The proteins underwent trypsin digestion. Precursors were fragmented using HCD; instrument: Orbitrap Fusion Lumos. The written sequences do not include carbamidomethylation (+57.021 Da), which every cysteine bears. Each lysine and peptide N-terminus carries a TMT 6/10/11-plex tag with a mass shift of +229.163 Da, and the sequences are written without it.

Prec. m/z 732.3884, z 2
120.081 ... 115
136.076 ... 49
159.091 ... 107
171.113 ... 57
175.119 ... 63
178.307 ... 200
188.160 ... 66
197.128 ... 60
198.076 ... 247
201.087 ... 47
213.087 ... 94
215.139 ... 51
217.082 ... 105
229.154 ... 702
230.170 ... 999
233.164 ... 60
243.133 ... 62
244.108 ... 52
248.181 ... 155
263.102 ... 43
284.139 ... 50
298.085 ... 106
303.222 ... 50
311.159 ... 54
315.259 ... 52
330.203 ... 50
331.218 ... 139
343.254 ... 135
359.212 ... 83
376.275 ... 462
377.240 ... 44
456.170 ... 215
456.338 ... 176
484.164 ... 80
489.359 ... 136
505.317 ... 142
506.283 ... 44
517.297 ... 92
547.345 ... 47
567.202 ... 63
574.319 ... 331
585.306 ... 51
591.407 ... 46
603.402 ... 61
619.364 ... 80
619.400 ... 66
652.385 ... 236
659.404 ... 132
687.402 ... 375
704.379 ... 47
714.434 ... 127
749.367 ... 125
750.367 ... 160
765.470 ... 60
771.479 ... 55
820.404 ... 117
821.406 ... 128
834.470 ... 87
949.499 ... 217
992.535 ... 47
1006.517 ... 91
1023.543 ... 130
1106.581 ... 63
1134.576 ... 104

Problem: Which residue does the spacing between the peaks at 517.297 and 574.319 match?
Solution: For a gap of 57.022, the match is glycine (G), with residue mass 57.021.

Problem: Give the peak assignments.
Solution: 229.154: y2 +PL, 330.203: y3 +T, 331.218: b1 +T, 517.297: b2 +W, 574.319: b3 +G, 687.402: b4 +L, 834.470: b5 +F, 949.499: b6 +D, 1006.517: b7 +G, 1134.576: b8 +Q, 303.222: a1, 659.404: a4, 1106.581: a8, 120.081: immonium F, 159.091: immonium W, 230.170: whole tag

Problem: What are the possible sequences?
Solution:
  TWGLFDGQTPL	very high